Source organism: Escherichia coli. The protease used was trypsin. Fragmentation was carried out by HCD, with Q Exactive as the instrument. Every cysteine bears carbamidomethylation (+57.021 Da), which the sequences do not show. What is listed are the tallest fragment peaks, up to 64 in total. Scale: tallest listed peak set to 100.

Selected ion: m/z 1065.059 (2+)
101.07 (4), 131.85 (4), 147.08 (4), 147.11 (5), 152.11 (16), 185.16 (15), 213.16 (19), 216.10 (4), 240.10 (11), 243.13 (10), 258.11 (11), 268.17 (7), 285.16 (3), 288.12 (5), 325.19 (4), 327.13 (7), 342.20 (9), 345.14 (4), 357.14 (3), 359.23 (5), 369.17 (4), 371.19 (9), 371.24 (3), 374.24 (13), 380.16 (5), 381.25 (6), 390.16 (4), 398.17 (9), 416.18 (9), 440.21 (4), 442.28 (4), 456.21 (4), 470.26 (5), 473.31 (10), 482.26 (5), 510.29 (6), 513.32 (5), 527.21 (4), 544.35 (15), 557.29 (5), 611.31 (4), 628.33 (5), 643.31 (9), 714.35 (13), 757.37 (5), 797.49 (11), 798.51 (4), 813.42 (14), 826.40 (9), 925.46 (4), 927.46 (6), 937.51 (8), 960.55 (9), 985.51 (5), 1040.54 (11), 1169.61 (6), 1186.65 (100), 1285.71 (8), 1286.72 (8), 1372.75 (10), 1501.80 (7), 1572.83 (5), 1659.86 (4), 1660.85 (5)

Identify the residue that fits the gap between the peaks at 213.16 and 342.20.
The separation is 129.04, consistent with glutamate (E) at residue mass 129.04.

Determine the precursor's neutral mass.
Applying (m/z − 1.00728) × 2 yields 2128.103 Da.

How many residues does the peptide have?
Number of residues: 19.

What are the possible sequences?
VLEQSAESVPEYGK[Crotonyl]AVNIK, probability 0.99

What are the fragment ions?
1186.65 = y10, 213.16 = b2, 544.35 = y5, 185.16 = a2, 374.24 = y3, 714.35 = internal-PEYGK[Crotonyl]A, 797.49 = y7, 240.10 = internal-EQ-H2O, 258.11 = internal-EQ, 1372.75 = y12, 243.13 = internal-LE, 473.31 = y4, 826.40 = b8-H2O, 371.19 = internal-LEQ, 960.55 = y8, 643.31 = internal-PEYGK[Crotonyl], 342.20 = b3, 416.18 = internal-EQSA, 1286.72 = y11 isotope, 1285.71 = y11, 268.17 = internal-K[Crotonyl]A, 327.13 = internal-EQS-H2O, 1501.80 = y13, 1169.61 = y10-NH3, 470.26 = b4, 557.29 = b5, 288.12 = internal-SAE, 628.33 = b6, 757.37 = b7, 147.11 = y1, 1660.85 = y15 isotope, 1572.83 = y14, 390.16 = internal-PEY, 325.19 = internal-GK[Crotonyl]A, 101.07 = Q immonium, 216.10 = internal-QS, 345.14 = internal-EQS, 1659.86 = y15, 925.46 = b9-H2O, 285.16 = internal-AVN

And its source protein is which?
PhoH-like protein (ybeZ, P0A9K5), residues 94 to 112.

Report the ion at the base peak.
m/z 1186.65 is due to y10, that is, the last 10 residues (PEYGKAVNIK), charge 1+.

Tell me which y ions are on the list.
y1, y3, y4, y5, y7, y8, y10, y11, y12, y13, y14 and y15.